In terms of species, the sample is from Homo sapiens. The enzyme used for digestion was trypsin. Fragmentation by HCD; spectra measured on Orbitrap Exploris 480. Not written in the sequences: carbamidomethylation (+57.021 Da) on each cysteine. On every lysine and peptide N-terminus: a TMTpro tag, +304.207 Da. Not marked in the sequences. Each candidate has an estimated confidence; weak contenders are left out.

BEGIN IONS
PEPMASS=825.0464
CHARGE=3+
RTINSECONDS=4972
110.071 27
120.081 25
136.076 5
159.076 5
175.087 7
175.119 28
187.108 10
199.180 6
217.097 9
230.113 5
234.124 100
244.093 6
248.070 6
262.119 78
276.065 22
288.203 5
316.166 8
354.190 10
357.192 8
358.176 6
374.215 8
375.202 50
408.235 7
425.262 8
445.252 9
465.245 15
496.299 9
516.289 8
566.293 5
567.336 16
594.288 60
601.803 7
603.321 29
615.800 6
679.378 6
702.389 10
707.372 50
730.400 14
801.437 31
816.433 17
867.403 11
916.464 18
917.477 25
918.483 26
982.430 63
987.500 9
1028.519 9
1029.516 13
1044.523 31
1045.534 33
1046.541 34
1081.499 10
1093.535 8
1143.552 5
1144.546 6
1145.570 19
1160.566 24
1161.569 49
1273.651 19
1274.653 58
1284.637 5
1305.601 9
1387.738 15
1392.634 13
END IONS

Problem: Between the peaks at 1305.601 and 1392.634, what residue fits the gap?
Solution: Measured gap 87.033 versus residue mass 87.032: a match to serine (S).

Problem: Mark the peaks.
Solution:
- 175.119: y1+ +R
- 288.203: y2+ +I
- 425.262: y3+ +H
- 496.299: y4+ +A
- 567.336: y5+ +A
- 730.400: y6+ +Y
- 801.437: y7+ +A
- 916.464: y8+ +D
- 987.500: y9+ +A
- 1044.523: y10+ +G
- 1145.570: y11+ +T
- 1305.601: y12+ +C
- 1392.634: y13+ +S
- 465.245: b1+ +C
- 594.288: b2+ +E
- 707.372: b3+ +L
- 867.403: b4+ +C
- 982.430: b5+ +D
- 1081.499: b6+ +V
- 408.235: y3-NH3+
- 357.192: y6-NH3++
- 566.293: a2+
- 679.378: a3+
- 230.113: internal TGA
- 244.093: internal GAD
- 110.071: imm(H)
- 136.076: imm(Y)
- 1045.534: y10+ 13C
- 1046.541: y10+ 13C2

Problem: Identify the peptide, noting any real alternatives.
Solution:
1. CELCDVSCTGADAYAAHIR - 0.99

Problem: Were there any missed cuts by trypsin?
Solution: Missed sites: 0.